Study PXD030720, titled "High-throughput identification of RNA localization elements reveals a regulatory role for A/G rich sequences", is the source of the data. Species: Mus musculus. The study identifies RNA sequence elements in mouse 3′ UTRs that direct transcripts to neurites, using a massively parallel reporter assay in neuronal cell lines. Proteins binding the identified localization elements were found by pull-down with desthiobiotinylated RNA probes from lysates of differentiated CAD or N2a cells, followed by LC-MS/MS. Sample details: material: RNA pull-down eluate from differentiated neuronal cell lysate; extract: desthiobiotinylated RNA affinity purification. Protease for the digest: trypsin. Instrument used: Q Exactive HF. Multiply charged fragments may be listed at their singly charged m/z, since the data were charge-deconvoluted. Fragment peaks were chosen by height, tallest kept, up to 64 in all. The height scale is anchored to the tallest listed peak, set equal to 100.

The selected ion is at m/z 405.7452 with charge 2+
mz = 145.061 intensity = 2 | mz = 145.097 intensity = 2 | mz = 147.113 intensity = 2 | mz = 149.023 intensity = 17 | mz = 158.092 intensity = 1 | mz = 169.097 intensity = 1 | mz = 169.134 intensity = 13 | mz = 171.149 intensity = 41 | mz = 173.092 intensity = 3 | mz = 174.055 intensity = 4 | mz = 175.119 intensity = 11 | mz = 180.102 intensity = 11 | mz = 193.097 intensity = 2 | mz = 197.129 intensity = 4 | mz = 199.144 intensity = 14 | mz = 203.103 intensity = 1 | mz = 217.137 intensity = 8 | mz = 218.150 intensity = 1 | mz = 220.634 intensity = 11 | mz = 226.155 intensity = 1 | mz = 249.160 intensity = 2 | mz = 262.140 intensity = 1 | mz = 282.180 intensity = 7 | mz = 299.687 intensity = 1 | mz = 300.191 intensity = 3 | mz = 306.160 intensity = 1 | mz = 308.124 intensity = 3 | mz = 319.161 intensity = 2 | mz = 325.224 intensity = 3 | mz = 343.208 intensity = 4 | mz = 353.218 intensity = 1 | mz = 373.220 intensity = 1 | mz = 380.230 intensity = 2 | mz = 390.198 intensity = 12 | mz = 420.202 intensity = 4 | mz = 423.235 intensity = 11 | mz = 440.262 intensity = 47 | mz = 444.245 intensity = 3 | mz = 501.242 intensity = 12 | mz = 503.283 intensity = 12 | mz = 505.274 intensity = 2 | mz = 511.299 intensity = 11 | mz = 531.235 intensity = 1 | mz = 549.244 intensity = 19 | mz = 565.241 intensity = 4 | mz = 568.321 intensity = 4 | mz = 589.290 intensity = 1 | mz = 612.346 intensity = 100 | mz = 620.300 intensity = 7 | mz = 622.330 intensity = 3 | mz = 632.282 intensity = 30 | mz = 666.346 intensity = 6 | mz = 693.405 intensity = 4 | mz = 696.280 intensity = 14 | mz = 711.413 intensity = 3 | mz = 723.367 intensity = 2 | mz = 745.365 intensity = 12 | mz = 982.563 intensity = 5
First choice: VVTAPPAR (0.99)
Modified residues: none
Formula: C36H63N11O10
Precursor error: -0.1 ppm
Bonds covered: 6 of 7
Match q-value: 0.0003
Protein match: CGG triplet repeat-binding protein 1 (Cggbp1, Q8BHG9)
Observed mass: 809.476 Da
Assigned peaks:
y6: 612.346
y4: 440.262
a2: 171.149
b2: 199.144
y4-NH3: 423.235
y1: 175.119
y5: 511.299
y4^2+: 220.634
b3-H2O: 282.180
y7-H2O: 693.405
y3: 343.208
internal-TA: 173.092
b3: 300.191
y7: 711.413
internal-TA-CO: 145.097
internal-AP: 169.097
b4-H2O: 353.218
y1-NH3: 158.092